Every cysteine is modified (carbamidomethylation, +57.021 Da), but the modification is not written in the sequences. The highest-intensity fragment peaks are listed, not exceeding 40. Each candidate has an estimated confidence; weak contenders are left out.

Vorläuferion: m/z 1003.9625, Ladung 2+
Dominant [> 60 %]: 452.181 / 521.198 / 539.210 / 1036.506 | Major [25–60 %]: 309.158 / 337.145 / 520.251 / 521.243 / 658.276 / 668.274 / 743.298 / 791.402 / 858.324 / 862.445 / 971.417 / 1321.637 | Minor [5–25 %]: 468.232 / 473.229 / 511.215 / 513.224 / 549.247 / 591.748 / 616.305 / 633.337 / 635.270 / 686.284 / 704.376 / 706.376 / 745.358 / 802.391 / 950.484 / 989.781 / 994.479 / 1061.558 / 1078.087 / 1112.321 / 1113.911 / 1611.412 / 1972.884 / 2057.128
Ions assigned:
- 1036.506: y11
- 521.198: b4-H2O
- 539.210: b4
- 452.181: b3
- 791.402: y8
- 1321.637: y14
- 668.274: b5-H2O
- 858.324: b7
- 971.417: b8
- 862.445: y9
- 520.251: y5
- 743.298: b6
- 309.158: a2
- 704.376: y7
- 633.337: y6
- 686.284: b5
- 616.305: y6-NH3
- 511.215: a4
Putative peptide: [Delta:H(2)C(2)]-YFDSFGDLSSASAIMGNAK, probability 90%
Error: +0.6 ppm
Matched intensity: 64%
Measured neutral mass: 2005.910 Da
Order taken from the database: Y1-D3, M15-K19

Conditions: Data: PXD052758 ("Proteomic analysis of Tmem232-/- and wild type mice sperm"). Derived from Mus musculus. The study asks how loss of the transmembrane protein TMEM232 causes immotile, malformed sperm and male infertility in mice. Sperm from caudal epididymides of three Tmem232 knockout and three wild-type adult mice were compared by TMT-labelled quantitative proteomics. Sample details: material: sperm from caudal epididymis; time: 8 weeks old; multiplexed genotypes: Tmem232 knockout and wild type. Digested with trypsin. MS/MS acquired on timsTOF Pro. Fragments with a clear isotope pattern were recalculated as singly charged ions.